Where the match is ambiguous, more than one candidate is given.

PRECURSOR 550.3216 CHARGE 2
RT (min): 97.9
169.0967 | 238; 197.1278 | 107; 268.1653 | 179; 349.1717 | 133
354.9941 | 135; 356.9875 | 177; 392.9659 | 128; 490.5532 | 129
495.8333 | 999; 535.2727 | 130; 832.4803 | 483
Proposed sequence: APVALLSVSDK, 0.90
Theoretical neutral mass: 1098.6285 Da
Mass error: +0.2 ppm
Measured neutral mass: 1098.629 Da
Residues whose order the peaks leave open: A1-P2, A4-L6, S7-V8, S9-K11
Fragment annotation:
mz,ion
169.0967,b2
197.1278,int. PV
268.1653,b3
349.1717,y3
535.2727,y5
832.4803,y8

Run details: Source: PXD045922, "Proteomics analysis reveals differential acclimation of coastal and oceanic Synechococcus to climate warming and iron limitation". Peptides were generated by digestion with trypsin. Analysis was carried out on Q Exactive.